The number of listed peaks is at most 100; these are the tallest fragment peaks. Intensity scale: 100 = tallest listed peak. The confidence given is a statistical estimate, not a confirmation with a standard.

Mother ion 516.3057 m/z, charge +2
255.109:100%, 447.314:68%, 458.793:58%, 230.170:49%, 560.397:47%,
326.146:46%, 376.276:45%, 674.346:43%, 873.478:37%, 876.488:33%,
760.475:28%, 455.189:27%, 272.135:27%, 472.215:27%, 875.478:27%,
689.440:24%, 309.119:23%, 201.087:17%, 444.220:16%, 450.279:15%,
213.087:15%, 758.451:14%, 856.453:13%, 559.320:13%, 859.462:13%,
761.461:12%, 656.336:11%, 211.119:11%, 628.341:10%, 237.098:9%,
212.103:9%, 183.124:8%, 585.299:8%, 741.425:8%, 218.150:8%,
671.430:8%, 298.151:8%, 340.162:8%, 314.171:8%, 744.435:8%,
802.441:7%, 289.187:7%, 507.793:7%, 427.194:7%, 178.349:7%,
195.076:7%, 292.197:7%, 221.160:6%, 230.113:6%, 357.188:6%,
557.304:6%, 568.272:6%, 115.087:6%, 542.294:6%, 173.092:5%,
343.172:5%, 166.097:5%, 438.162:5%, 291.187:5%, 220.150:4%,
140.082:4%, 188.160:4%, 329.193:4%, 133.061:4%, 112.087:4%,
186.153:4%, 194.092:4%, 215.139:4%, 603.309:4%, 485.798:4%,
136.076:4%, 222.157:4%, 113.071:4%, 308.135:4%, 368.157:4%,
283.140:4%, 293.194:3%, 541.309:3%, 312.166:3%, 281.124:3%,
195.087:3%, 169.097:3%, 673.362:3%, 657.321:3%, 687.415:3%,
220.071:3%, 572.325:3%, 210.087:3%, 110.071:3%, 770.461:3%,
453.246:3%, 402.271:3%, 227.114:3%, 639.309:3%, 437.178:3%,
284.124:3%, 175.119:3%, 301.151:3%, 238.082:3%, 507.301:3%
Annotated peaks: 376.276: y1 +K[+229.1629], 447.314: y2 +A, 560.397: y3 +I, 472.215: b4, 585.299: b5 +I, 656.336: b6 +A, 455.189: b4-NH3, 568.272: b5-NH3, 639.309: b6-NH3, 628.341: a6, 507.301: parent-H2O^2, 507.793: parent-NH3^2, 230.170: tag ion
Ranking:
* [+42.0106]-MGQLIAK[+229.1629] (moderate)
Measured neutral mass: 1030.597 Da

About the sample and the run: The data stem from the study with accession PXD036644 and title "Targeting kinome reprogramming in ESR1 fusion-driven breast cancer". Species listed for the study: Homo sapiens and Mus musculus. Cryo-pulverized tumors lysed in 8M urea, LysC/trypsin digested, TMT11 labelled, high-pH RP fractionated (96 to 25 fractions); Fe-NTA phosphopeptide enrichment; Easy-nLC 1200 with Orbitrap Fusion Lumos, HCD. Digest: trypsin. MS/MS fragmentation: HCD.